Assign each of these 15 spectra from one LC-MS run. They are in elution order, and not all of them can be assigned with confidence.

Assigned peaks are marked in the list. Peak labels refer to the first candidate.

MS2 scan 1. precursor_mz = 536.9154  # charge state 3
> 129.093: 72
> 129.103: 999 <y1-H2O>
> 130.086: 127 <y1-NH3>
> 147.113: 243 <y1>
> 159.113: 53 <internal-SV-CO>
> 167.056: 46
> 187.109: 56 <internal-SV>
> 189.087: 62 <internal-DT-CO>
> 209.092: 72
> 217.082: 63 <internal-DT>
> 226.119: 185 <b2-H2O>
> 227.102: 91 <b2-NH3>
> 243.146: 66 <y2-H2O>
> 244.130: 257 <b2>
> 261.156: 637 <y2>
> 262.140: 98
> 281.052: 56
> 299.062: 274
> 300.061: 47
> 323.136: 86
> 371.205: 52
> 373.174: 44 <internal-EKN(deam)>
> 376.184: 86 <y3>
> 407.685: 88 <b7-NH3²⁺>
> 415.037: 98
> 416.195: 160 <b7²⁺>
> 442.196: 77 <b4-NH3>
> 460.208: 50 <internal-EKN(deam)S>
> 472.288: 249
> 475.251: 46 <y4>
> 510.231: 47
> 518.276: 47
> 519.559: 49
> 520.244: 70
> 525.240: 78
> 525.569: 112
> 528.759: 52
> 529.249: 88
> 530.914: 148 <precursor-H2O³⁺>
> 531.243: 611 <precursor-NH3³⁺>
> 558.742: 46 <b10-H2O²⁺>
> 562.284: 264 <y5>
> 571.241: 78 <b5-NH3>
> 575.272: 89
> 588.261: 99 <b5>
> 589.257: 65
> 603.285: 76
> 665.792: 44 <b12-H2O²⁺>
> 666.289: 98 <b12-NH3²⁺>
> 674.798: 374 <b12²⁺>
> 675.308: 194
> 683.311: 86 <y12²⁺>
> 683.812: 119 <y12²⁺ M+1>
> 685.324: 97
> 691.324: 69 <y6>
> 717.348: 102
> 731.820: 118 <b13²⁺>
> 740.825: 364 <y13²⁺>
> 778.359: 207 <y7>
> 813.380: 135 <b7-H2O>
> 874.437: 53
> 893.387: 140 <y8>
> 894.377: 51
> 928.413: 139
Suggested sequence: KDTNEKN(deam)SESVDNK
Assignment confidence: very likely
Other candidates: KDTN(deam)EKNSESVDNK (long shot)
Calculated mass: 1607.7275 Da
Mass error: -1.9 ppm

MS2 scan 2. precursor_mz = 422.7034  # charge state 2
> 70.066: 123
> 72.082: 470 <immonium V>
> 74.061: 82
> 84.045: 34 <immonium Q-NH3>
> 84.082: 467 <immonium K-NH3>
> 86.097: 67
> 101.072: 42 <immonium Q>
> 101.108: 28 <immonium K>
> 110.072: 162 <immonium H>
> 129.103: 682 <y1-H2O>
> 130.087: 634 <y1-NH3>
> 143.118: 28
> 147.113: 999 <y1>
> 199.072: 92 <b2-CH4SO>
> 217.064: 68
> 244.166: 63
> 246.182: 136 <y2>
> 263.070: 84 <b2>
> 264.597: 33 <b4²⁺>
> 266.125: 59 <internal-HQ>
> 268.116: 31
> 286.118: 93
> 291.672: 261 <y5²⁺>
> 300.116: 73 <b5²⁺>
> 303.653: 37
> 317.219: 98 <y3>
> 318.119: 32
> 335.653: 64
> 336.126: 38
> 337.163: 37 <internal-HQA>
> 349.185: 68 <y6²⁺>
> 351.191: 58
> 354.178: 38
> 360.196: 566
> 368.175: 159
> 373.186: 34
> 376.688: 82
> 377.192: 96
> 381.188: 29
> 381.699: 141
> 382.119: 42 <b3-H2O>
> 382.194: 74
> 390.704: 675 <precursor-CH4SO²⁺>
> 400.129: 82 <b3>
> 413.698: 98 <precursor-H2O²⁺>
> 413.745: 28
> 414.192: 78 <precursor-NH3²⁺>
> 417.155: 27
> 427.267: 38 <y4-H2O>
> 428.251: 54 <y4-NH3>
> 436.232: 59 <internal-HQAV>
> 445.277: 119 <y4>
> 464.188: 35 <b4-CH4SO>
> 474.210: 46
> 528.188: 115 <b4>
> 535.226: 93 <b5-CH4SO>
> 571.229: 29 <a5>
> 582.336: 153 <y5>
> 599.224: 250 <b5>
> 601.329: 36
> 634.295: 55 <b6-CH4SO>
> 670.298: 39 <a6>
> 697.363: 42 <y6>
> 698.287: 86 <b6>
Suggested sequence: M(ox)DHQAVK
Assignment confidence: near certain
Other candidates: none
Calculated mass: 843.3909 Da
Mass error: +1.6 ppm
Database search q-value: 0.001

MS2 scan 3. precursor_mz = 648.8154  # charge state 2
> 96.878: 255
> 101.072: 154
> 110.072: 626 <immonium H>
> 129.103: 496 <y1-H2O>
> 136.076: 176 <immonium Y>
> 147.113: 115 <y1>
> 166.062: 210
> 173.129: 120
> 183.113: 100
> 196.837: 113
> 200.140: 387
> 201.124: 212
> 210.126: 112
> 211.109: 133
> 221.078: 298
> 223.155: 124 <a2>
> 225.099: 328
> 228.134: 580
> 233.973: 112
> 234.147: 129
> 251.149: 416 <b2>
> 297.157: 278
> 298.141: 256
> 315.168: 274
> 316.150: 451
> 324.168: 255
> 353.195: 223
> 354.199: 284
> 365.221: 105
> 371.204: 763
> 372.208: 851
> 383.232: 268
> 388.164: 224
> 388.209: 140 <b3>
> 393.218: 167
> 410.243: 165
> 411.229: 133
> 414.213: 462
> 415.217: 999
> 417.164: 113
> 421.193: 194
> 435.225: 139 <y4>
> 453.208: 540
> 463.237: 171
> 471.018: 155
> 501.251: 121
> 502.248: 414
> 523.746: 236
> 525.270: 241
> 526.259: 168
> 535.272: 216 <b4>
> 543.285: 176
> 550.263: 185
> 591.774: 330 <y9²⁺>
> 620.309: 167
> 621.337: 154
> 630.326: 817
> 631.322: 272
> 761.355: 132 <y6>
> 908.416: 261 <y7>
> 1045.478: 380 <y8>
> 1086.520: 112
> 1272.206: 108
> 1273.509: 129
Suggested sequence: IHHFYYSSNK with an M+1 precursor
Assignment confidence: near certain
Other candidates: none
Calculated mass: 1294.6095 Da
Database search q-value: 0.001

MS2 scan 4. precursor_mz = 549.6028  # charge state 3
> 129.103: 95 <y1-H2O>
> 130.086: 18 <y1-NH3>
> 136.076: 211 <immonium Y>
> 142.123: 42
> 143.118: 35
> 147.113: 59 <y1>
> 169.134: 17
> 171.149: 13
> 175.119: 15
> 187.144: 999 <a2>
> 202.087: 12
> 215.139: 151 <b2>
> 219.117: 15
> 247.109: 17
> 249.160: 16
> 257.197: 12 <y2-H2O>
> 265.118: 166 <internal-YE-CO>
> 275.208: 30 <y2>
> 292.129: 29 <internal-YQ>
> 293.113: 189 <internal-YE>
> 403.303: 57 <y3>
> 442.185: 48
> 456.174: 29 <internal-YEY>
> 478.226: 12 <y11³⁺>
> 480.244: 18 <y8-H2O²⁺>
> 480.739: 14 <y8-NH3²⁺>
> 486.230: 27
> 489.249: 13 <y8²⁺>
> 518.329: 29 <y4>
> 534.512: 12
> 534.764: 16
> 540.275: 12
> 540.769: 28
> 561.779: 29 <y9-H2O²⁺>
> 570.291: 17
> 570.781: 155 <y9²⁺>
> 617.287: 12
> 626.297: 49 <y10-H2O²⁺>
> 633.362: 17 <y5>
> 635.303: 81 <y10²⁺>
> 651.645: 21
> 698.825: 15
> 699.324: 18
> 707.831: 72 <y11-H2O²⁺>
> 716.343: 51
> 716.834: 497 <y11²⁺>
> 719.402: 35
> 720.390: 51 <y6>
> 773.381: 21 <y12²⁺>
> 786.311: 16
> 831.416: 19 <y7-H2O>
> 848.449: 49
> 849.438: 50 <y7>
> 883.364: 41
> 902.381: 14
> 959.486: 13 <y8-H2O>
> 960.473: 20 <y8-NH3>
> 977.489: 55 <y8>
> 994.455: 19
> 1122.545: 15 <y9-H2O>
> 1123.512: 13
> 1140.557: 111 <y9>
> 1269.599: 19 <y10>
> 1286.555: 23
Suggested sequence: TIYEYQESN(deam)DKKK
Assignment confidence: near certain
Other candidates: none
Calculated mass: 1645.7835 Da
Mass error: +1.8 ppm

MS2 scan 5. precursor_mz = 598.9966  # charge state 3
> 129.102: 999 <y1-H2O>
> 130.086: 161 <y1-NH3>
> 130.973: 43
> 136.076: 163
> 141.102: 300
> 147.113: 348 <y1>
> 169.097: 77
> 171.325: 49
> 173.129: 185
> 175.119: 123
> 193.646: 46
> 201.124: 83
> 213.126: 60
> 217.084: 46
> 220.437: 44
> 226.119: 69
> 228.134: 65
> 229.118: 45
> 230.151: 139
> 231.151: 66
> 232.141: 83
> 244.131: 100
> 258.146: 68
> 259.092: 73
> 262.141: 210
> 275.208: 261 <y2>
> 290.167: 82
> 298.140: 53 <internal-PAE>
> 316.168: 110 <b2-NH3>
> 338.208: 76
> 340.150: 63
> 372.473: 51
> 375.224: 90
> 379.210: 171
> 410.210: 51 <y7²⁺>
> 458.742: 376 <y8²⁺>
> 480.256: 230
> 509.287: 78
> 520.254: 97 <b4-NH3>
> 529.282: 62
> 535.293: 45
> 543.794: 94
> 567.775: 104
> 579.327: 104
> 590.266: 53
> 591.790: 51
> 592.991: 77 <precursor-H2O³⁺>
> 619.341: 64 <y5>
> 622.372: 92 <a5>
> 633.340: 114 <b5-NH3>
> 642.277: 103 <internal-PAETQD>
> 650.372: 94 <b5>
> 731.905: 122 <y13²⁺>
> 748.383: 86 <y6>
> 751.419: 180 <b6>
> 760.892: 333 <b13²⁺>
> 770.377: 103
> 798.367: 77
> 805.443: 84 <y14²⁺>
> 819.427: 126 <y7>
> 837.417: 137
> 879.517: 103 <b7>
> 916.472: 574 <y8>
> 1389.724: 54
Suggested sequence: (cam)-KFGFITKPAETQDKK
Assignment confidence: toss-up
Other candidates: K(cam)FGFITKPAETQDKK (long shot)

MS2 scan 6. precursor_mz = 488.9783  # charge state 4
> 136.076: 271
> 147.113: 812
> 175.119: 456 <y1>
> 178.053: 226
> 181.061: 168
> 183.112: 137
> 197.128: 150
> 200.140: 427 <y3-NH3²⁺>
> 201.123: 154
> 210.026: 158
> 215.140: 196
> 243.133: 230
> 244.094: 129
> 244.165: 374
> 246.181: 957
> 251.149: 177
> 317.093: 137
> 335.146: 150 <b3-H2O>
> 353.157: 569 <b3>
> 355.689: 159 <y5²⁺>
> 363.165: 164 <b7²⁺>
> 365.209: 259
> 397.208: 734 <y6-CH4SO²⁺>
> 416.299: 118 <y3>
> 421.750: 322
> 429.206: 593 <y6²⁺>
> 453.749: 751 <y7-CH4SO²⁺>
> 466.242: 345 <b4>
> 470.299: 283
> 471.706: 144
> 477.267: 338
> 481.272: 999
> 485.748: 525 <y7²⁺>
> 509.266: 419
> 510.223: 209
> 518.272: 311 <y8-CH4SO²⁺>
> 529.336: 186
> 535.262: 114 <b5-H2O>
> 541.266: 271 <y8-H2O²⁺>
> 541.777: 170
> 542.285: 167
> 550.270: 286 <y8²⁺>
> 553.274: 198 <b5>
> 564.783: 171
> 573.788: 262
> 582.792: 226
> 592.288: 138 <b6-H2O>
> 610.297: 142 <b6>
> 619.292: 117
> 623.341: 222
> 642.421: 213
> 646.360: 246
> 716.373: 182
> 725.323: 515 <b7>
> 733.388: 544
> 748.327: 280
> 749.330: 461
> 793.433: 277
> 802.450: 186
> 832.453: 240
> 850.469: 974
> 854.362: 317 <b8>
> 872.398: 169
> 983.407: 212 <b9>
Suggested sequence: SQHLSGDEEIM(ox)MM(diox)LKR
Assignment confidence: toss-up
Other candidates: SQHLSGDEEIM(ox)M(diox)MLKR (toss-up); SQHLSGDEEIMM(diox)M(ox)LKR (long shot)

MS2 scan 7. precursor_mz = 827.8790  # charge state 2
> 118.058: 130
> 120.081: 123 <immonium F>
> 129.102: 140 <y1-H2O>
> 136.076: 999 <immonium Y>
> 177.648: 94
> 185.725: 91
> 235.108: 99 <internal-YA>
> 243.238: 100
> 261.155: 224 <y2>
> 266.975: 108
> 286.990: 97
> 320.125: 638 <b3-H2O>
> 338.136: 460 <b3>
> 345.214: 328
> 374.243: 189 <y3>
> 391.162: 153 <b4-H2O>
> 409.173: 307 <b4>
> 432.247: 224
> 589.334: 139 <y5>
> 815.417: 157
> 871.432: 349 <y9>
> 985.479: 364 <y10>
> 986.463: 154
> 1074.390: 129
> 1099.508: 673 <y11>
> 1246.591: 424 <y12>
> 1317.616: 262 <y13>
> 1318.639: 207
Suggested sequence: SSYAFNNGN(-nh3)GATNLNK
Assignment confidence: likely
Other candidates: none

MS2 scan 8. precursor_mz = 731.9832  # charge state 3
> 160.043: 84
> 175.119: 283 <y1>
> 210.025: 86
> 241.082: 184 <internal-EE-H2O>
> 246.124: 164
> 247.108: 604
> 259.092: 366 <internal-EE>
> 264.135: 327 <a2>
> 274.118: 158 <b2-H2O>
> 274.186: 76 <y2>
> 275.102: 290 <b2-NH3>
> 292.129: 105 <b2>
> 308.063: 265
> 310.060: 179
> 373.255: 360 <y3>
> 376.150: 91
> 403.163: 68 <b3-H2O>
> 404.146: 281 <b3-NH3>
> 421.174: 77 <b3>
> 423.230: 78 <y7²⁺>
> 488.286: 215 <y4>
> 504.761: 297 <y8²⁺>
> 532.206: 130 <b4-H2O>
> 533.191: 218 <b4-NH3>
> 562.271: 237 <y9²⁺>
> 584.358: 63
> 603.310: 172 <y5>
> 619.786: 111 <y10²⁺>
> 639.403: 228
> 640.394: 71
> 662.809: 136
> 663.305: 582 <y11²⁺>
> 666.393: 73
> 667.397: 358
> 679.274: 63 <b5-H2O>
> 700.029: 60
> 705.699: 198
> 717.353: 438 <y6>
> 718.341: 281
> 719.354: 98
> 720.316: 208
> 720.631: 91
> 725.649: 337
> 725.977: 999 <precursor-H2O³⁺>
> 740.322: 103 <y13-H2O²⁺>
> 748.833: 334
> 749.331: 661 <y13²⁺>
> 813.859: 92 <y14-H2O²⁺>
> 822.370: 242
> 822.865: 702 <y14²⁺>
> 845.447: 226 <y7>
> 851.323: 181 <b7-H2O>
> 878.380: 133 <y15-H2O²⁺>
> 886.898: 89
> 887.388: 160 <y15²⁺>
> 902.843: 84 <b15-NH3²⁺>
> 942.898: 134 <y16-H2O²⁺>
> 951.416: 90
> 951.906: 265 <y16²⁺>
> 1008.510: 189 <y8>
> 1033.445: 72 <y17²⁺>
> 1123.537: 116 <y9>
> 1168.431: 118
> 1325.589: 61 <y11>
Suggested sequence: QYEEFGDSN(deam)DYKNDDVVR
Assignment confidence: very likely
Other candidates: QYEEFGDSNDYKNDDVVR with an M+1 precursor (long shot)
Calculated mass: 2192.9134 Da
Mass error: +6.5 ppm
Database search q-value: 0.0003

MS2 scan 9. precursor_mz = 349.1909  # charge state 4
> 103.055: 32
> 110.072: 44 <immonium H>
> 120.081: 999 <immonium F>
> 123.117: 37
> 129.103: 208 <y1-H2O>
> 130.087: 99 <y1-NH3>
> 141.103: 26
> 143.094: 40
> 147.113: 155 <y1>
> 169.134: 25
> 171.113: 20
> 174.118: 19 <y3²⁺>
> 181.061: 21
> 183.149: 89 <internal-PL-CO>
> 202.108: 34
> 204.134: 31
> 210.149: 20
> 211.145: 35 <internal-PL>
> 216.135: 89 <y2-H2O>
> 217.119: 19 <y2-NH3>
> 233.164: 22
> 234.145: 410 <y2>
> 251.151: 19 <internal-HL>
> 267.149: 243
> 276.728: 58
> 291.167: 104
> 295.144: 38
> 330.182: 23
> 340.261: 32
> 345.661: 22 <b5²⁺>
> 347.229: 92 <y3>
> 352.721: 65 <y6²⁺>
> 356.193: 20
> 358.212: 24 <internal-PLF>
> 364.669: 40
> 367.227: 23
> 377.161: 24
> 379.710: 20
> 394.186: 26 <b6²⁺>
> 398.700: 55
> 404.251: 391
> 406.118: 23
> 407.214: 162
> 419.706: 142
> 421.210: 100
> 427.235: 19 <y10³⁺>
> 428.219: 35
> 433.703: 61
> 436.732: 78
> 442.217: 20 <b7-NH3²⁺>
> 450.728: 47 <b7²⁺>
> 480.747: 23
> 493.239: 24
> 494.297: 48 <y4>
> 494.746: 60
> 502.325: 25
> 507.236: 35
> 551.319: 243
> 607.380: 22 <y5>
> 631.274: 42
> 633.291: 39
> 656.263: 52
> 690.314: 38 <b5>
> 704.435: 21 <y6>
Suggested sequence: NMHLH(cam)PLFLSK
Assignment confidence: long shot
Other candidates: NMH(cam)LHPLFLSK (long shot); (cam)-NMHLHPLFLSK (long shot)

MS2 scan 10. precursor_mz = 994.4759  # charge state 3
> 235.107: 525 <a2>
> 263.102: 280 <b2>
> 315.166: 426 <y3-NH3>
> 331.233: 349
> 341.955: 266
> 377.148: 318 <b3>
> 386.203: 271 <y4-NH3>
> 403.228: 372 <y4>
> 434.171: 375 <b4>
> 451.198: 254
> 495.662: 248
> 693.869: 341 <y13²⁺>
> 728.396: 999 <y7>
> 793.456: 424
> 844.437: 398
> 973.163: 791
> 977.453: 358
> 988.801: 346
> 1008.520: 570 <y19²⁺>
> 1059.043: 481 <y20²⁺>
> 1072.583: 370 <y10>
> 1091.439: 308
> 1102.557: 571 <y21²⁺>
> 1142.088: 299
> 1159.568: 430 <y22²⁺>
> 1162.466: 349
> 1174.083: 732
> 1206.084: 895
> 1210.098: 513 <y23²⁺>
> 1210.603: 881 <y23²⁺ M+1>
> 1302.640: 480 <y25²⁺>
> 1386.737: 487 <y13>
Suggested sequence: DFNGQTNSTSEISNVSNLESKPLDANAK with an M+1 precursor
Assignment confidence: very likely
Other candidates: none
Calculated mass: 2979.4058 Da
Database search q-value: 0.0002

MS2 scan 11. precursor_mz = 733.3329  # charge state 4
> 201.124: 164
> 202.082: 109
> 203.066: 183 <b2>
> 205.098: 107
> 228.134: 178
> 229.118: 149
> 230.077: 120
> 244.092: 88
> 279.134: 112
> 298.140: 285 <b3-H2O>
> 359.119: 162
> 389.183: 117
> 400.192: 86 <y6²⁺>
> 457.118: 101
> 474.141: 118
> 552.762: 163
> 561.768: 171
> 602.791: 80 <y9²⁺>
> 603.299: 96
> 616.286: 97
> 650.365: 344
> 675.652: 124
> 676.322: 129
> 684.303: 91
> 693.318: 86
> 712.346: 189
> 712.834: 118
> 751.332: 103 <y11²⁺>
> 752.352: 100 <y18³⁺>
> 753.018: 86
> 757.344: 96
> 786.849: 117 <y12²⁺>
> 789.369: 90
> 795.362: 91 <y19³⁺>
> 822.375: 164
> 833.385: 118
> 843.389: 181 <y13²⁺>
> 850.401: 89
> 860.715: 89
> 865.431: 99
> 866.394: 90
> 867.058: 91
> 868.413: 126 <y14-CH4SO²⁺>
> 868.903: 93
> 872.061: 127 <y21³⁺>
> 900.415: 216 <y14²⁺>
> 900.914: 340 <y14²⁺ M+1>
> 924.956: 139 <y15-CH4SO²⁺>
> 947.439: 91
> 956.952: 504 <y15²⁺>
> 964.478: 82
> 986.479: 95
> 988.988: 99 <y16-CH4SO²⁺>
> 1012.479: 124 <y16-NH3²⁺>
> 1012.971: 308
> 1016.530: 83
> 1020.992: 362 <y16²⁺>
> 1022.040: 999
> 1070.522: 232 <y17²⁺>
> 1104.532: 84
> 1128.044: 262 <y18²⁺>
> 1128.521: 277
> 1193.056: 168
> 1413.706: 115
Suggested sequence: DSLDN(deam)EDVQLNLAHC(cam)YLEM(ox)REYGK with an M+1 precursor
Assignment confidence: toss-up
Other candidates: DSLDNEDVQLNLAHC(cam)YLEM(ox)REYGK with an M+2 precursor (long shot)

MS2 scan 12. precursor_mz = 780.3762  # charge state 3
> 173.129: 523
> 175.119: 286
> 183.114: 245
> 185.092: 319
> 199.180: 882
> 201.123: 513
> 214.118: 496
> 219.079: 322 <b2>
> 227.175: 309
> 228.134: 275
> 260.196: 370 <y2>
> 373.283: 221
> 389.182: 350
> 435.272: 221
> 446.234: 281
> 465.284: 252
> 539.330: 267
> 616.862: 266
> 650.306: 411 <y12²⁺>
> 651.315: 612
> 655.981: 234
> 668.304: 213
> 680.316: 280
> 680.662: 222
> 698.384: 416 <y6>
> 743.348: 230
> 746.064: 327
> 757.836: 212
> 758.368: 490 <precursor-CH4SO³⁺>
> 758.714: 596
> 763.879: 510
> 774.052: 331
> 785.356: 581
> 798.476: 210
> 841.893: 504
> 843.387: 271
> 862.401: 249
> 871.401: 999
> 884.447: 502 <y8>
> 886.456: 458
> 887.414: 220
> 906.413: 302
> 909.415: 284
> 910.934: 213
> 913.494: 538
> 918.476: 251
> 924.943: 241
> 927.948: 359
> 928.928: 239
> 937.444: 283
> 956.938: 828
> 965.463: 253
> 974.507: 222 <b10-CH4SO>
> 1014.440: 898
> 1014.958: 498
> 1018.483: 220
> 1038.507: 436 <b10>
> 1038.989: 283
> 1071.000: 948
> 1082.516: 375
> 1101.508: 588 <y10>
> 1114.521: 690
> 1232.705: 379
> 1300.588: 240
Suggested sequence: AM(ox)IQIHGVGDPTGC(cam)GEGFSFLK with an M+2 precursor
Assignment confidence: very likely
Other candidates: none
Calculated mass: 2336.0929 Da
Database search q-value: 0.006

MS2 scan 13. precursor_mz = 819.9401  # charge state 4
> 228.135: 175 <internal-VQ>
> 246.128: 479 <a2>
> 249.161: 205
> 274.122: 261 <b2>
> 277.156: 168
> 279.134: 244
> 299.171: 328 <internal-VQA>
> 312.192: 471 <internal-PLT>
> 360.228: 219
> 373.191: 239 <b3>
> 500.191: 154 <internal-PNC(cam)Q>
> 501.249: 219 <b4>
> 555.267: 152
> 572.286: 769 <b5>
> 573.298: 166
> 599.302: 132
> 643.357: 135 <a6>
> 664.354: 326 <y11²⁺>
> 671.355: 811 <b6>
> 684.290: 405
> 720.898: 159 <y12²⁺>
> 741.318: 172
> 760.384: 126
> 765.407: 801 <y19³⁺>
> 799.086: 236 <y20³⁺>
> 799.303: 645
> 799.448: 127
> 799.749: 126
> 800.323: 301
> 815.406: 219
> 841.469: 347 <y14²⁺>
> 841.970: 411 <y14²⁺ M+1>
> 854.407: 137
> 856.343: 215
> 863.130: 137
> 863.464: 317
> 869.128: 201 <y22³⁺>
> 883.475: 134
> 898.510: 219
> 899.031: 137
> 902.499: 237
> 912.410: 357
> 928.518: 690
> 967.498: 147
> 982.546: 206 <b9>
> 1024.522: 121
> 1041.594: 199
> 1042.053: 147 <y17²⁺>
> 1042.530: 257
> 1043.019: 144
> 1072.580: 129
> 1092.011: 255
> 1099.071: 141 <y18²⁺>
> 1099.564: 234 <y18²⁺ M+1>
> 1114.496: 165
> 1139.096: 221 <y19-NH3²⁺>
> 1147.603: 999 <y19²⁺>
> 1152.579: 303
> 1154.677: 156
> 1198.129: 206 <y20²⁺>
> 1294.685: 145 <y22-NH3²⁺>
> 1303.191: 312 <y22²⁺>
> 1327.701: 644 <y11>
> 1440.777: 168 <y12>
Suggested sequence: C(cam)IVQAVPLTPNC(cam)QILQLPNVDKEHFITK with an M+1 precursor
Assignment confidence: very likely
Other candidates: none
Calculated mass: 3274.7206 Da
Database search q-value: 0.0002

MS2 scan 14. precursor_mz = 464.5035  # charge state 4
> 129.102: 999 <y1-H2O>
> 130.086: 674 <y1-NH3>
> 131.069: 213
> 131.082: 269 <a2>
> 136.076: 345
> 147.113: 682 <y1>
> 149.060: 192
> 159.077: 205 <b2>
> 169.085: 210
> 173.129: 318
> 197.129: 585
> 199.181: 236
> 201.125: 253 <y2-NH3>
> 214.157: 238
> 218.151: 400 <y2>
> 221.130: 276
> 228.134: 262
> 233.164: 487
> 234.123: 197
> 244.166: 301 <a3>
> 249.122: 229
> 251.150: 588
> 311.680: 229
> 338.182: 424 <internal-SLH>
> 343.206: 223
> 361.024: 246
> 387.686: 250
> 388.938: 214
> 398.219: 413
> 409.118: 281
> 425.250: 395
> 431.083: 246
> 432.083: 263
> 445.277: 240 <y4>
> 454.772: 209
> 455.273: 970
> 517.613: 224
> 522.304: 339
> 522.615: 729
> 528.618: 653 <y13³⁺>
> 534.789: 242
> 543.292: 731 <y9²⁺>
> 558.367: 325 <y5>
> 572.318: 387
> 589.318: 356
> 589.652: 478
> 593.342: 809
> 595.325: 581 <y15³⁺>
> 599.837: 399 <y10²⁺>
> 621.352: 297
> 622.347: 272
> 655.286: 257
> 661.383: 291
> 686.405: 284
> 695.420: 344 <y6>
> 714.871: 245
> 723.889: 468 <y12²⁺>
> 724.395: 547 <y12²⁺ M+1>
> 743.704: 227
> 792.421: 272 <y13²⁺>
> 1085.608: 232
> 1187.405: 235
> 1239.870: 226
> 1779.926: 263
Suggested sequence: ASLHTFLTW(diox)AHLNLAK
Assignment confidence: very likely
Other candidates: none
Calculated mass: 1853.9788 Da
Mass error: +3.3 ppm
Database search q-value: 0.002

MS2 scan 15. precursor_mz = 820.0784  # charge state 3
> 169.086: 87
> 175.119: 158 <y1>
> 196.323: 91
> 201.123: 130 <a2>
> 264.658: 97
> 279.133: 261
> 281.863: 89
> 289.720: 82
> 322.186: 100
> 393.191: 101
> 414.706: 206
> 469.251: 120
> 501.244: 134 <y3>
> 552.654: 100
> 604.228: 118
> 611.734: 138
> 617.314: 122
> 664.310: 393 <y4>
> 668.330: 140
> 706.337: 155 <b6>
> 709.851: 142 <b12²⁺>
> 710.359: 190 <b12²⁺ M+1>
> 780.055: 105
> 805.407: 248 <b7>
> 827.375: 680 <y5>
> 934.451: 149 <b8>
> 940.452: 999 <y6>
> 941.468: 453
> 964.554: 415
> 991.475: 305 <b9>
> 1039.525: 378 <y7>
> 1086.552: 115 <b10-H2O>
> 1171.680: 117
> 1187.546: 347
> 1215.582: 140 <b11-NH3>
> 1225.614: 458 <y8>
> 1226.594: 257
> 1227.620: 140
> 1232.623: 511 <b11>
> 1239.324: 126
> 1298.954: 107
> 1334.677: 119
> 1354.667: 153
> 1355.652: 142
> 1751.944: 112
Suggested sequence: DLAKDYVEGLQWVLYYYYR with an M+1 precursor
Assignment confidence: near certain
Other candidates: none
Calculated mass: 2456.2052 Da
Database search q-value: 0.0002

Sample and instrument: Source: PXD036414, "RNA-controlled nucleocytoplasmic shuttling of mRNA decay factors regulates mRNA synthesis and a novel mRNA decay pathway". The sample comes from Saccharomyces cerevisiae. Conditions of this sample: treatment: anti-FLAG pull-down (bait Xrn1-FLAG); extract: SDS-PAGE in-gel tryptic digest. The protease used was trypsin. Note that the data were acquired on Q Exactive with HCD fragmentation.